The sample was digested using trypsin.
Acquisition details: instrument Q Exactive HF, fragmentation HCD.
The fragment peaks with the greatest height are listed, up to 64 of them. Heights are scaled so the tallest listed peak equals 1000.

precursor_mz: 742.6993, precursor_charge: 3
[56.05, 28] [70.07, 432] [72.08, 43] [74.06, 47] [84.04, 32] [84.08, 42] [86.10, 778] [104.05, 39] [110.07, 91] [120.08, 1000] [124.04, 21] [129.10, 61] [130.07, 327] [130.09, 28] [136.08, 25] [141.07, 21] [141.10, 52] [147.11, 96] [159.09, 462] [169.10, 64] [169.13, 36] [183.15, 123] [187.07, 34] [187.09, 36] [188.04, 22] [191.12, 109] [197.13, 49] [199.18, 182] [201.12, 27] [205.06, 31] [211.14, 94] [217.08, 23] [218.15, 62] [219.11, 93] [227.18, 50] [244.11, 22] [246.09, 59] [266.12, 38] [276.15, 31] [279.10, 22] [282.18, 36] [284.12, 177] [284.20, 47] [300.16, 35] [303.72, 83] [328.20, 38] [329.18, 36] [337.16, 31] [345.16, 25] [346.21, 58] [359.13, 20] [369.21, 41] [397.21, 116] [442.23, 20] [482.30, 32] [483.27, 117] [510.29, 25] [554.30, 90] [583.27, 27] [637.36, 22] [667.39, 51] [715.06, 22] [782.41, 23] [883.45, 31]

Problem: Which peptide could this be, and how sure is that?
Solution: LPADLGEDGWAFATDLAHQAK (99%)

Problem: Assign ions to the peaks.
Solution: 70.07: immonium P | 74.06: y1²⁺ | 84.04: immonium E-H2O | 84.08: immonium K-NH3 | 86.10: immonium L/I | 110.07: immonium H | 120.08: immonium F | 129.10: y1-H2O | 130.09: y1-NH3 | 141.10: internal-PA-CO | 147.11: y1 | 159.09: immonium W | 169.10: internal-PA | 183.15: a2 | 187.07: internal-AD | 191.12: internal-AF-CO | 201.12: y2-NH3 | 211.14: b2 | 217.08: internal-TD | 218.15: y2 | 219.11: internal-AF | 244.11: internal-GW | 266.12: internal-HQ | 282.18: b3 | 284.12: internal-PAD | 300.16: internal-ADL | 328.20: y3-H2O | 329.18: y3-NH3 | 337.16: internal-AHQ | 346.21: y3 | 359.13: internal-DGW | 369.21: a4 | 397.21: b4 | 442.23: y8²⁺ | 482.30: a5 | 483.27: y4 | 510.29: b5 | 554.30: y5 | 583.27: internal-PADLGE | 667.39: y6 | 782.41: y7

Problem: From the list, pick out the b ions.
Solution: b2, b3, b4 and b5.